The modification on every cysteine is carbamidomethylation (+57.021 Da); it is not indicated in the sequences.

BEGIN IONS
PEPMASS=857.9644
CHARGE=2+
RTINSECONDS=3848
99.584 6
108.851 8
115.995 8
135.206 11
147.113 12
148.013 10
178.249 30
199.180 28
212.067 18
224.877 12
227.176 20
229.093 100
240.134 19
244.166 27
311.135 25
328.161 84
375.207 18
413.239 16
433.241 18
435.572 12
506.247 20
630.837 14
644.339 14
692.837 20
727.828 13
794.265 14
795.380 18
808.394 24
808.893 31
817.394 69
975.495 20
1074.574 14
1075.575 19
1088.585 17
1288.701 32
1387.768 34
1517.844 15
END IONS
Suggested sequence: NNVVSLINLLEMMPK
Posterior probability: 99%
PTMs: none | Monoisotopic mass: 1713.9157 Da | Mass error: -0.9 ppm | Cleavages seen: 9 of 14 | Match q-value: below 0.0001 | Organism: Prevotella intermedia
What each peak is:
147.113 y1
244.166 y2
375.207 y3
506.247 y4
975.495 y8
1088.585 y9
1288.701 y11
1387.768 y12
229.093 b2
328.161 b3
212.067 b2-NH3
311.135 b3-NH3
199.180 internal-LI-CO
227.176 internal-LI

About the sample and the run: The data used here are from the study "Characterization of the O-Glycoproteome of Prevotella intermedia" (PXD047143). Organism: Prevotella intermedia ATCC 25611 = DSM 20706. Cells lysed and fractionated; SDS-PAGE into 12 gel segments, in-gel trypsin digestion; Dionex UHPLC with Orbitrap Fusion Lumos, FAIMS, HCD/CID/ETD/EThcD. Sample conditions: strain: ATCC 25611. Proteins were proteolysed with trypsin. Data were collected on Orbitrap Fusion Lumos.